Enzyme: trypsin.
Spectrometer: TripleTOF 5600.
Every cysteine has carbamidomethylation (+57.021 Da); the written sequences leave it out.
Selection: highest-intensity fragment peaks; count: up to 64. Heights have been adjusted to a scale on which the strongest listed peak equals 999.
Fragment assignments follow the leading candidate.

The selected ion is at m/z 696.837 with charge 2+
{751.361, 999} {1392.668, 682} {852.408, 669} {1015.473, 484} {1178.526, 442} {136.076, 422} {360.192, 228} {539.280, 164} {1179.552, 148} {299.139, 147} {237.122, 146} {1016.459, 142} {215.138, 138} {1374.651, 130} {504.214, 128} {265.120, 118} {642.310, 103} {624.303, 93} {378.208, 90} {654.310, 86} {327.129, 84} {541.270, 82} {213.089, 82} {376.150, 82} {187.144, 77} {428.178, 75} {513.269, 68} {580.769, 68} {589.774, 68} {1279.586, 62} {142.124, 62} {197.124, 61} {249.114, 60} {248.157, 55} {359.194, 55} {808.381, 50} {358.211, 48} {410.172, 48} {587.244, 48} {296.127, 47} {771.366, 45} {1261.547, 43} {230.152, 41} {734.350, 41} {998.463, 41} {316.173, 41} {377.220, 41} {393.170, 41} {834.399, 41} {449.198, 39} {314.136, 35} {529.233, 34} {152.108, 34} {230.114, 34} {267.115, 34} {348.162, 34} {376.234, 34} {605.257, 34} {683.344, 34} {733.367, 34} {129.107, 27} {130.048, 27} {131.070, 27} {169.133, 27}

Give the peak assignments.
y2+ +TK (248.16), y4+ +YQ (539.28), y5+ +D (654.31), y6+ +P (751.36), y7+ +T (852.41), y8+ +Y (1015.47), y9+ +Y (1178.53), y9++ (589.77), y10+ +T (1279.59), b2+ +LT (215.14), b3+ +Y (378.21), b4+ +Y (541.27), b5+ +T (642.31), y2-H2O+ (230.15), y3-H2O+ (358.21), y3-NH3+ (359.19), y6-NH3+ (734.35), y7-H2O+ (834.40), y8-NH3+ (998.46), y9-H2O++ (580.77), b3-H2O+ (360.19), b5-H2O+ (624.30), a2+ (187.14), a4+ (513.27), parent+ (1392.67), int(PD) (213.09), int(QT) (230.11), int(TY-CO) (237.12), int(TY) (265.12), int(TPD) (314.14), int(PDY) (376.15), int(TYY-H2O) (410.17), int(TYY) (428.18), int(TYYT) (529.23), int(PDYQT) (605.26), imm(Y) (136.08)

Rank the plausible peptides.
LTYYTPDYQTK
Posterior probability: 99%

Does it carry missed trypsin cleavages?
The peptide contains none.

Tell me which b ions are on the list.
b2, b3, b4 and b5.

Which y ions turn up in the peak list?
y2, y4, y5, y6, y7, y8, y9 and y10.